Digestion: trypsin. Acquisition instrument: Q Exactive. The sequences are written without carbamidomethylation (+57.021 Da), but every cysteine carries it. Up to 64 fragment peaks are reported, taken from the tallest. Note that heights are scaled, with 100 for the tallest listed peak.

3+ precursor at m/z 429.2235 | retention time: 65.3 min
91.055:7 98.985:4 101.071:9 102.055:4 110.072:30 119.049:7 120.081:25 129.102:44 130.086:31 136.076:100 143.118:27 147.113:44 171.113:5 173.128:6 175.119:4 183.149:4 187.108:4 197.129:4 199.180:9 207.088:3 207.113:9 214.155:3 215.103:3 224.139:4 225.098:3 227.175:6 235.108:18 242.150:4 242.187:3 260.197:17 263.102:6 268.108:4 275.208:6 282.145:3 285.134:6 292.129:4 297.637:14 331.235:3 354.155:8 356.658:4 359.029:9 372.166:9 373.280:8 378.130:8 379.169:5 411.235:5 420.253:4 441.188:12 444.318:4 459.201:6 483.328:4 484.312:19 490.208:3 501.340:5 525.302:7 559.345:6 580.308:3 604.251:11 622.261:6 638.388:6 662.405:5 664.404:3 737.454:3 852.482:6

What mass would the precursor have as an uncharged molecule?
From (m/z − 1.00728) × 3 we get 1284.649 Da.

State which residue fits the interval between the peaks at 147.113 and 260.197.
Here the gap is 113.084, a match for leucine or isoleucine (L/I) with its residue mass of 113.084.

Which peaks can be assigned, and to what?
Q immonium 101.071, H immonium 110.072, F immonium 120.081, y1-H2O 129.102, y1-NH3 130.086, Y immonium 136.076, y1 147.113, int. LL-CO 199.180, int. HS-H2O 207.088, a2 207.113, int. QL-CO 214.155, int. HS 225.098, int. LL 227.175, b2 235.108, int. QL 242.150, y2-H2O 242.187, y2 260.197, int. FH 285.134, int. YQ 292.129, b3-H2O 354.155, b3 372.166, y3 373.280, b4-H2O 441.188, b4 459.201, y4-H2O 483.328, y4-NH3 484.312, y4 501.340, b5-H2O 604.251, b5 622.261, y5 664.404

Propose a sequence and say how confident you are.
SFHSYYQLLK
Reliability: 0.99

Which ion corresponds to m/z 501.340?
The ion y4 gives the peak at m/z 501.340; it corresponds to the last 4 residues (QLLK), charge 1+.